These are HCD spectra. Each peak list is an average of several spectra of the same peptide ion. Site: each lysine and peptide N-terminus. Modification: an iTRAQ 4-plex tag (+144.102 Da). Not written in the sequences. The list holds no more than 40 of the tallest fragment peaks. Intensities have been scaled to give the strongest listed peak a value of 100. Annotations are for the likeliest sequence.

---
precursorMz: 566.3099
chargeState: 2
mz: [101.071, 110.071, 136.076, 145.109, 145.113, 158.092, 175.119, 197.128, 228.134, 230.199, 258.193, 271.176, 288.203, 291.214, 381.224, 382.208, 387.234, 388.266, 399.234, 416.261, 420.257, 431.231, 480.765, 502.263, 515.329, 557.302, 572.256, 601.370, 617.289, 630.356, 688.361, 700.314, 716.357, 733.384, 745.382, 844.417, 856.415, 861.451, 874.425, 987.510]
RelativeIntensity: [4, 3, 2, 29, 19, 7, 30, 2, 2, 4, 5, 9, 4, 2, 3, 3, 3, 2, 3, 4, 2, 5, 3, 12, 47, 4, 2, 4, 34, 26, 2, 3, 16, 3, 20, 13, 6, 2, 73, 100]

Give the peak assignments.
101.071  immonium Q
145.109  whole tag
158.092  y1-17
175.119  y1
228.134  internal VQ
230.199  a1
258.193  b1
271.176  y2-17
288.203  y2
387.234  b2
399.234  y3-17
416.261  y3
502.263  b3
515.329  y4
557.302  prec-18(2+)
617.289  b4
630.356  y5
688.361  a5
716.357  b5
745.382  y6
844.417  b6
856.415  y7-18
874.425  y7

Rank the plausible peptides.
IEDDVQIR
Posterior probability: 0.99

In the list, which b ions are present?
b1, b2, b3, b4, b5 and b6.

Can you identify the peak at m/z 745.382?
For m/z 745.382, the assignment is y6: the last 6 residues (DDVQIR), charge 1+.

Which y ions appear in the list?
y1, y2, y3, y4, y5, y6 and y7.